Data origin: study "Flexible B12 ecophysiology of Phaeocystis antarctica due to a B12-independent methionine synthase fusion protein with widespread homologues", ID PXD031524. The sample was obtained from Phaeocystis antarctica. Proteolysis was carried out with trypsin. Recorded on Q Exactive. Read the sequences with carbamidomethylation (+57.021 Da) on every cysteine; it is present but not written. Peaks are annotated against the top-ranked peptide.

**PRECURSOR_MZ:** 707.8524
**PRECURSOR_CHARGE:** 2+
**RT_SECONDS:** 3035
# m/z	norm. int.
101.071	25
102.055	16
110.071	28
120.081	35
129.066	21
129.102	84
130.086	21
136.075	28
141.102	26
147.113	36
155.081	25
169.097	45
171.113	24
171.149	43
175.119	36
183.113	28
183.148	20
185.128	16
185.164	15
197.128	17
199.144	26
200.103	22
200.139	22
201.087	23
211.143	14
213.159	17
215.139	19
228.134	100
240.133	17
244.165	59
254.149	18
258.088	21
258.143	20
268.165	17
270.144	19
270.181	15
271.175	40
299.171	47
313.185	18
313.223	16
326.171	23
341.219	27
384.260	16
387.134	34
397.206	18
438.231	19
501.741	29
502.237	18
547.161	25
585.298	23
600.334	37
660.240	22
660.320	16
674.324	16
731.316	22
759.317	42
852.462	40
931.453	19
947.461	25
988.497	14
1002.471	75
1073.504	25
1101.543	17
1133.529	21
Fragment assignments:
m/z 175.12: y1
m/z 660.32: y6
m/z 947.46: y9
m/z 1133.53: y11
m/z 169.10: b2
m/z 397.21: b4
m/z 852.46: b9
m/z 141.10: a2
m/z 102.06: immonium E
Candidate: APLDASSLPMGEAR - 90%
Modifications: none
Calculated monoisotopic mass: 1413.6922 Da
Intensity explained: 14%
From protein: cGMP-dependent protein kinase (PANT1444_LOCUS8596, A0A7S0HLR9)
Species: Phaeocystis antarctica
Stretches of unproven order: A1-P2, S6-L8, M10-A13
Likely also present: AGVIAPCECIVPK, charge 2, m/z 707.36; its peaks: b2 129.07, y1 147.11, b3 228.13, y2 244.17, b4 341.22, y8 1002.47, y9 1073.50